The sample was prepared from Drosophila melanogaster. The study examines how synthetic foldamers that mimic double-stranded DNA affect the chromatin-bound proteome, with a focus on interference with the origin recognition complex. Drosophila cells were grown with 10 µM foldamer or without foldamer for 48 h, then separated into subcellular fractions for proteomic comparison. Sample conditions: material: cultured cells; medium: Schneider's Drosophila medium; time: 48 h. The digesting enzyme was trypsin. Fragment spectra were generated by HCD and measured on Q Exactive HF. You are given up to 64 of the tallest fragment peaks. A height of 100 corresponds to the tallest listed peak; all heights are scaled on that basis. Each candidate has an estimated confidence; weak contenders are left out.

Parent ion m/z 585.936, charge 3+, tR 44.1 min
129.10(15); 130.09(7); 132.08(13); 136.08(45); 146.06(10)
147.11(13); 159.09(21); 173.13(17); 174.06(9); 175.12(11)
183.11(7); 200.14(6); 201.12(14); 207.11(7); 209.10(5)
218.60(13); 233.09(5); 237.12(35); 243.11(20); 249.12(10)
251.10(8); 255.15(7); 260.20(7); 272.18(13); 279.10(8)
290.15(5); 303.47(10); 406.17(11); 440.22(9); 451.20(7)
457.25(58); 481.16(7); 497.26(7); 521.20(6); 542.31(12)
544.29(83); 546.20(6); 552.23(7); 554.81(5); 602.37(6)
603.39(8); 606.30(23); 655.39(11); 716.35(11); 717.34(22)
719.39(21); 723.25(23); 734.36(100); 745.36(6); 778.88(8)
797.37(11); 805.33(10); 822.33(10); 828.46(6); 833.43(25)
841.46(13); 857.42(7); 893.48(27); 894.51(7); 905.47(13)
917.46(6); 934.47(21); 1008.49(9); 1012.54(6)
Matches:
* NQYDSDVTVW[Trp->Kynurenin]SPQGR | 90%
Mods: oxidation to kynurenine on W10 | Chemical formula: C74H110N22O28 | Calculated mass: 1754.7860 Da | Cleavages seen: 10 of 14 | Species: Drosophila melanogaster | Stretches of unproven order: N1-Q2, S5-D6, P12-G14
Assigned peaks:
* 136.08 = immonium Y
* 159.09 = immonium W
* 173.13 = int. VT-CO
* 175.12 = y1
* 183.11 = int. VT-H2O
* 201.12 = int. VT
* 243.11 = b2
* 251.10 = int. YD-CO
* 279.10 = int. YD
* 290.15 = int. VW[Trp->Kynurenin]
* 406.17 = b3
* 440.22 = y4-NH3
* 457.25 = y4
* 521.20 = b4
* 544.29 = y5
* 716.35 = y6-H2O
* 717.34 = y6-NH3
* 723.25 = b6
* 734.36 = y6
* 822.33 = b7
* 833.43 = y7
* 934.47 = y8